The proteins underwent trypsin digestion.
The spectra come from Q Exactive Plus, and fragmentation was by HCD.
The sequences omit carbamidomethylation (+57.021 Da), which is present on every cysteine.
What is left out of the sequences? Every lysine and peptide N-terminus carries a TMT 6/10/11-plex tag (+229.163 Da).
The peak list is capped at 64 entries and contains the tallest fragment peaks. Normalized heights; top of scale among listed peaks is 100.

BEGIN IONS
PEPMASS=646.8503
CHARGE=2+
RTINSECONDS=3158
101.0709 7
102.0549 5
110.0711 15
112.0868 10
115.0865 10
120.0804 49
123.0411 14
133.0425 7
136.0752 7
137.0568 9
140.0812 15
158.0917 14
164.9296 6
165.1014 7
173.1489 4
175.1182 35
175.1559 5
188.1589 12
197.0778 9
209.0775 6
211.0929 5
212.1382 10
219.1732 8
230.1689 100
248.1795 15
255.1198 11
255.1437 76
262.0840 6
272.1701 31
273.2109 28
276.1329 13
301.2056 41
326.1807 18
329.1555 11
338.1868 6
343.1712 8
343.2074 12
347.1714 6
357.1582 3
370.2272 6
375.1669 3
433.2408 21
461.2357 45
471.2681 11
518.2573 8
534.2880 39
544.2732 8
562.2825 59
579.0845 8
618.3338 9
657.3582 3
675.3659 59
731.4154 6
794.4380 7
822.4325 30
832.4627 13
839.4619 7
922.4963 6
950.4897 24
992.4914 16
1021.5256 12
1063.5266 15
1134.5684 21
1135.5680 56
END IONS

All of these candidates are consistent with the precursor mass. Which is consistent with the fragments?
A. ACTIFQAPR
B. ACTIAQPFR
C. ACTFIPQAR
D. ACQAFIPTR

ACTIFQAPR (A).

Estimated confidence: 99%
Fragment assignments: 175.1182 = y1; 272.1701 = y2; 343.2074 = y3; 471.2681 = y4; 618.3338 = y5; 731.4154 = y6; 832.4627 = y7; 992.4914 = y8; 301.2056 = b1; 461.2357 = b2; 562.2825 = b3; 675.3659 = b4; 822.4325 = b5; 950.4897 = b6; 1021.5256 = b7; 158.0917 = y1-NH3; 255.1437 = y2-NH3; 326.1807 = y3-NH3; 544.2732 = b3-H2O; 657.3582 = b4-H2O; 273.2109 = a1; 433.2408 = a2; 534.2880 = a3; 794.4380 = a5; 922.4963 = a6; 262.0840 = int. CT; 276.1329 = int. FQ; 347.1714 = int. FQA; 357.1582 = int. CTI-H2O; 375.1669 = int. CTI; 101.0709 = immonium Q; 112.0868 = immonium R-NH3; 120.0804 = immonium F; 133.0425 = immonium C(cam); 230.1689 = cleaved tag